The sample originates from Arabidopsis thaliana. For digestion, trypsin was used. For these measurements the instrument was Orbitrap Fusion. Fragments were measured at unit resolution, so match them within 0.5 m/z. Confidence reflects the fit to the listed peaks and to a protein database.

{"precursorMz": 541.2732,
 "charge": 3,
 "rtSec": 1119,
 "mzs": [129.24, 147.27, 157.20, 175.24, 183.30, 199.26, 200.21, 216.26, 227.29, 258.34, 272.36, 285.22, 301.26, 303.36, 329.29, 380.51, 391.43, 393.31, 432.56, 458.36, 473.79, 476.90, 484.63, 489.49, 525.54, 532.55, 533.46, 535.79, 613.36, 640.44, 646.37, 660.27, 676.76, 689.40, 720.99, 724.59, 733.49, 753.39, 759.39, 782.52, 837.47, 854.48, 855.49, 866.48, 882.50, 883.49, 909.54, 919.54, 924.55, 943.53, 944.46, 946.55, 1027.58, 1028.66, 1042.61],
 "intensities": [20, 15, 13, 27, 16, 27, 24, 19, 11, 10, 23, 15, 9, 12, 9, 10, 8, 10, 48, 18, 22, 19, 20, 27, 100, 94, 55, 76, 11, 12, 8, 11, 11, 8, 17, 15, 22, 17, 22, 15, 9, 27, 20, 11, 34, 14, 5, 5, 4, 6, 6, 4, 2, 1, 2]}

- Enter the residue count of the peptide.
  The peptide is 13 residues long.

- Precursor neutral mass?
  1620.798 Da, the result of (m/z minus 1.00728) times 3.

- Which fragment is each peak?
  y8²⁺ = 525.54; y6²⁺ = 432.56; y1 = 175.24; b7 = 759.39; y12²⁺ = 733.49; a1 = 129.24; y3²⁺ = 216.26; b4 or b8²⁺ = 458.36; b12²⁺ or y12-H2O²⁺ = 724.59; y2-H2O = 285.22; y1-H2O = 157.20; y2 = 303.36; y11²⁺ = 676.76; b11²⁺ = 660.27; b7²⁺ = 380.51; y5-H2O = 689.40; b9-NH3 = 1027.58; b9-NH3 13C = 1028.66

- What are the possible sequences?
  RITSDADREFQQR (0.99)

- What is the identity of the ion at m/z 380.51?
  The signal at m/z 380.51 corresponds to b7²⁺, namely the first 7 residues (RITSDAD), charge 2+.